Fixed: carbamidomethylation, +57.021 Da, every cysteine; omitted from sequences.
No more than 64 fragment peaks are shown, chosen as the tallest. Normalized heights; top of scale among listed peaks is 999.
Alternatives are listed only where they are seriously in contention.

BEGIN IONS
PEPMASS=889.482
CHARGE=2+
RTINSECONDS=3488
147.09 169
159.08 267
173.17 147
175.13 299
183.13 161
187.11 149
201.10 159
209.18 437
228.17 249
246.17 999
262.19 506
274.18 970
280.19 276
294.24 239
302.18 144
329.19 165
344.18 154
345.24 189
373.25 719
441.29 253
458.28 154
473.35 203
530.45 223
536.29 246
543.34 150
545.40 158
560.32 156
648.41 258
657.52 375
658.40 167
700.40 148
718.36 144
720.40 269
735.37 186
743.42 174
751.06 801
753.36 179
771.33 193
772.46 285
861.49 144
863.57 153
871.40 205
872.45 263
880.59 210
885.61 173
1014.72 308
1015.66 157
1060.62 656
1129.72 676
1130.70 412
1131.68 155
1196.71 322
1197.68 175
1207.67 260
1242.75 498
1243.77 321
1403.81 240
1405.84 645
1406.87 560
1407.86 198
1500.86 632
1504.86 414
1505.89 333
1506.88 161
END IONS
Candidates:
  CIVYIDEIDAIGLKR (0.99)
Monoisotopic mass: 1776.9444 Da
Matched intensity: 47%
Protein match: ATP-dependent zinc metallopeptidase, putative (Tb04.1D20.320, Q57Y25)
Location: 403-417
Protein's organism: Trypanosoma brucei
Fragment assignments: 175.13 y1, 246.17 a2, 274.18 b2, 345.24 a3, 373.25 b3, 473.35 y4, 536.29 b4, 657.52 y6, 658.40 y6 isotope, 772.46 y7, 880.59 precursor-H2O++, 885.61 y8, 1014.72 y9, 1015.66 y9 isotope, 1129.72 y10, 1130.70 y10 isotope, 1242.75 y11, 1243.77 y11 isotope, 1405.84 y12, 1406.87 y12 isotope, 1504.86 y13, 1505.89 y13 isotope

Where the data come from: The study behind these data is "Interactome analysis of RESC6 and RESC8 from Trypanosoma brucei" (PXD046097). Species sampled: Trypanosoma brucei. Enzyme used for proteolysis: trypsin. Mass spectrometer Orbitrap Fusion Lumos, fragmentation HCD. Expect fragment mass errors of up to 0.5 m/z.